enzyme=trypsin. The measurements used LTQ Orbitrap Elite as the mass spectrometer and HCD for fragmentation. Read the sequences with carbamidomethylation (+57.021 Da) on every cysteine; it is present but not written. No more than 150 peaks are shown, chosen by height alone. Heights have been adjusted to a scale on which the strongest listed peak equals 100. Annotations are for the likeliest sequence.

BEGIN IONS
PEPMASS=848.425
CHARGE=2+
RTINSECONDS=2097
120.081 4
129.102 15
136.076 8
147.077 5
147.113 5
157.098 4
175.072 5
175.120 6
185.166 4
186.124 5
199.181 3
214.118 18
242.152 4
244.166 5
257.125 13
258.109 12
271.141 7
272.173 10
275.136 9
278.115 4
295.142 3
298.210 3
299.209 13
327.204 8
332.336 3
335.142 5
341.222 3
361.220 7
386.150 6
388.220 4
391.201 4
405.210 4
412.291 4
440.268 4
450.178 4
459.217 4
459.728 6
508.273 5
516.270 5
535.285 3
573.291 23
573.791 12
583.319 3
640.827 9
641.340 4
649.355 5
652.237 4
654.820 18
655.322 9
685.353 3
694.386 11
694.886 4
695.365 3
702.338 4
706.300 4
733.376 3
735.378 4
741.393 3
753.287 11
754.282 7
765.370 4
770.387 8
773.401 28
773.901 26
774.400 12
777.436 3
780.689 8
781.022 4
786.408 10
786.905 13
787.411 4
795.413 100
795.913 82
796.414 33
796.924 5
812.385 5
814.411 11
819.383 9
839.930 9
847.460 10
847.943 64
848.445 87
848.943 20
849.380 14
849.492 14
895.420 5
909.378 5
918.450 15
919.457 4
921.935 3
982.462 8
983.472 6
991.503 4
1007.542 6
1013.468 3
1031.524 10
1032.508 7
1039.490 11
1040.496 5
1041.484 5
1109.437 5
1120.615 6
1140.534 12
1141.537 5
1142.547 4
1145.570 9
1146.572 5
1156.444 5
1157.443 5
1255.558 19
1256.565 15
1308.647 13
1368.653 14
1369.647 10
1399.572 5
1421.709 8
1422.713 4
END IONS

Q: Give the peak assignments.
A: [(147.08, "y1 +Q"), (275.14, "y2 +Q"), (388.22, "y3 +L"), (706.30, "b6"), (819.38, "b7 +I"), (918.45, "b8 +V"), (459.73, "b8++"), (1031.52, "b9 +L"), (516.27, "b9++"), (1145.57, "b10 +N"), (573.29, "b10++"), (1308.65, "b11 +Y"), (654.82, "b11++"), (1421.71, "b12 +L"), (257.13, "y2-H2O"), (258.11, "y2-NH3"), (839.93, "parent-NH3++"), (327.20, "internal VLN"), (391.20, "internal LNY"), (136.08, "Y immonium"), (573.79, "b10++ 13C"), (655.32, "b11++ 13C"), (919.46, "b8 13C"), (1146.57, "b10 13C"), (1422.71, "b12 13C")]

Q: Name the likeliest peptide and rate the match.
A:
- TTNHHDIVLNYLQQ (prob. 99%)

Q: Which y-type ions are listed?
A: y1, y2 and y3.

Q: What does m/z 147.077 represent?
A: The peak at m/z 147.077 is assigned to y1, which represents the last residue (Q), charge 1+.

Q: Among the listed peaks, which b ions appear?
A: b6, b7, b8, b9, b10, b11 and b12.